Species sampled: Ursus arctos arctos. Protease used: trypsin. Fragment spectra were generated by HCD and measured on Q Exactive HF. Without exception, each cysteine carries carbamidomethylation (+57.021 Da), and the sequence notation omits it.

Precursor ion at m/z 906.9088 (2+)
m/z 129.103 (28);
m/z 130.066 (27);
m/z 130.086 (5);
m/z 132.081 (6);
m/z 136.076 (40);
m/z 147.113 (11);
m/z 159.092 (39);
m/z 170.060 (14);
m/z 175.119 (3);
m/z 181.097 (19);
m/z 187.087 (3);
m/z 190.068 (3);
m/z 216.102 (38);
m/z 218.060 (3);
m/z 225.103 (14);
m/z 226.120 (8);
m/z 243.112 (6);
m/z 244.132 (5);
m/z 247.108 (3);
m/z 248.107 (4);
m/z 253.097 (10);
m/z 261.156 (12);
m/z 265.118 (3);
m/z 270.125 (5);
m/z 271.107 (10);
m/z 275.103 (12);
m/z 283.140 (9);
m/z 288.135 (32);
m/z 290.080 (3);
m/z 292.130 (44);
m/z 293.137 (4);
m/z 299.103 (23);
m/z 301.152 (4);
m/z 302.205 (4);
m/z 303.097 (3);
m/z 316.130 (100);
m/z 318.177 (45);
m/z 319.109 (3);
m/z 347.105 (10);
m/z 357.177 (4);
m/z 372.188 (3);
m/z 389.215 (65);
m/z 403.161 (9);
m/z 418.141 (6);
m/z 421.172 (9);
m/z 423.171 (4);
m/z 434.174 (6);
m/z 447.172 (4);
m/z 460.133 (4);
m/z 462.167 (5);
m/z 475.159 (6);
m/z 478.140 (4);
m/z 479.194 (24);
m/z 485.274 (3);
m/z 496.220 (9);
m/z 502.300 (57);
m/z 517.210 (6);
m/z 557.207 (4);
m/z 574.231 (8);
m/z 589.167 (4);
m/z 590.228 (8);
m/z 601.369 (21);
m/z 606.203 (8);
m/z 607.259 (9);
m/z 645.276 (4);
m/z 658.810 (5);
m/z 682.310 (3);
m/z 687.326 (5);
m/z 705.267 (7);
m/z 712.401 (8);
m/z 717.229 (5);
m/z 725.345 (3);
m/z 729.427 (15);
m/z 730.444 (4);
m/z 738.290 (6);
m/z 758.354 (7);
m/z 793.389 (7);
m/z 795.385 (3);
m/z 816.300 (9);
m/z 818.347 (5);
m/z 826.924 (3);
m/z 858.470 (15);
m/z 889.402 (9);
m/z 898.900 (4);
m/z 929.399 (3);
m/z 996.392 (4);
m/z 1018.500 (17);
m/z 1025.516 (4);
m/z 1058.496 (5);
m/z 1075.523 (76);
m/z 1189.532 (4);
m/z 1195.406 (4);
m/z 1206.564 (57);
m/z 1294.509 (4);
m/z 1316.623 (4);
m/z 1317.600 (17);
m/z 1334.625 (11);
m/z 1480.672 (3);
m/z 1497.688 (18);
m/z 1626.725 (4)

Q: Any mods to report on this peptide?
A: No.

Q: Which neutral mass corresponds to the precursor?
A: Neutral mass: 1811.803 Da; formula: (m/z − 1.00728) × 2.

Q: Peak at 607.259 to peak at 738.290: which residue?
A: The residue mass of methionine (M) is 131.040, which matches the gap of 131.031.

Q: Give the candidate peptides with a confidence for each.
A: {"WEYQMGCEQVLAGNK": "99%"}

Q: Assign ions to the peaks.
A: 147.113 = y1; 261.156 = y2; 318.177 = y3; 389.215 = y4; 502.300 = y5; 601.369 = y6; 729.427 = y7; 858.470 = y8; 1018.500 = y9; 1075.523 = y10; 1206.564 = y11; 1334.625 = y12; 1497.688 = y13; 1626.725 = y14; 316.130 = b2; 479.194 = b3; 607.259 = b4; 738.290 = b5; 129.103 = y1-H2O; 130.086 = y1-NH3; 244.132 = y2-NH3; 301.152 = y3-NH3; 372.188 = y4-NH3; 485.274 = y5-NH3; 712.401 = y7-NH3; 1058.496 = y10-NH3; 1189.532 = y11-NH3; 1316.623 = y12-H2O; 1317.600 = y12-NH3; 658.810 = y12-H2O^2; 1480.672 = y13-NH3; 590.228 = b4-NH3; 288.135 = a2; 218.060 = int GC; 243.112 = int AGN; 290.080 = int CE; 292.130 = int YQ; 347.105 = int GCE; 357.177 = int EQV; 403.161 = int EYQ-H2O; 418.141 = int CEQ; 421.172 = int EYQ; 423.171 = int YQM; 475.159 = int GCEQ; 478.140 = int MGCE; 517.210 = int CEQV; 136.076 = Y immonium; 159.092 = W immonium

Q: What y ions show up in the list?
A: y1, y2, y3, y4, y5, y6, y7, y8, y9, y10, y11, y12, y13 and y14.

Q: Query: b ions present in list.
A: b2, b3, b4 and b5.